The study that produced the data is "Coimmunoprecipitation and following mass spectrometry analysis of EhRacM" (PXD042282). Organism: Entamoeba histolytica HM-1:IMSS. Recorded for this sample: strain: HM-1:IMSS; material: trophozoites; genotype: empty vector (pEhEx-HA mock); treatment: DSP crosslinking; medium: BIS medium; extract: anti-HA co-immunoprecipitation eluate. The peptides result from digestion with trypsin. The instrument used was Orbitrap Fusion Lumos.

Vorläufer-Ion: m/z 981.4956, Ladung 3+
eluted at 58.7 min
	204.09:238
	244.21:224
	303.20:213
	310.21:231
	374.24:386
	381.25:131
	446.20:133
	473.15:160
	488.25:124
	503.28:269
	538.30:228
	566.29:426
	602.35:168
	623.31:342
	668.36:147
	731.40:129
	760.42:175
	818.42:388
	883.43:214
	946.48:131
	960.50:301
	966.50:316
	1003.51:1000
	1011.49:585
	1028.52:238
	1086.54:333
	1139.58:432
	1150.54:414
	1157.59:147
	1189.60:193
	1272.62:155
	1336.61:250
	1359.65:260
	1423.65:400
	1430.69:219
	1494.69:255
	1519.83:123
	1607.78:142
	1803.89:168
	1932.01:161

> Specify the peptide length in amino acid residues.
Peptide length = 27 residues.

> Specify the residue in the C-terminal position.
Lysine, K.

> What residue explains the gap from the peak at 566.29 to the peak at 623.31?
Spacing 57.02 -> glycine (G), residue mass 57.02.

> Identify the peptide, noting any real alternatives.
#1 SLVEHGPYQKPVLASWM(+15.99)GQSEVEAGVK, confident, 99%

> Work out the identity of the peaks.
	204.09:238 ?
	244.21:224 ?
	303.20:213 y3
	310.21:231 PVL internal
	374.24:386 y4
	381.25:131 PVLA internal
	446.20:133 GPYQ internal
	473.15:160 ?
	488.25:124 ?
	503.28:269 y5
	538.30:228 a5
	566.29:426 b5
	602.35:168 y6
	623.31:342 b6
	668.36:147 b12++
	731.40:129 y7
	760.42:175 b14++
	818.42:388 y8
	883.43:214 b8
	946.48:131 y9
	960.50:301 ?
	966.50:316 y18++
	1003.51:1000 y10
	1011.49:585 b9
	1028.52:238 ?
	1086.54:333 y11-CH4SO
	1139.58:432 b10
	1150.54:414 y11
	1157.59:147 ?
	1189.60:193 ?
	1272.62:155 y12-CH4SO
	1336.61:250 y12
	1359.65:260 y13-CH4SO
	1423.65:400 y13
	1430.69:219 y14-CH4SO
	1494.69:255 y14
	1519.83:123 b14
	1607.78:142 y15
	1803.89:168 y17
	1932.01:161 y18

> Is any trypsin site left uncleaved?
Zero missed sites.

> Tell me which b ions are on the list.
b5, b6, b8, b9, b10, b12 and b14.

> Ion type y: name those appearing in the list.
y3, y4, y5, y6, y7, y8, y9, y10, y11, y12, y13, y14, y15, y17 and y18.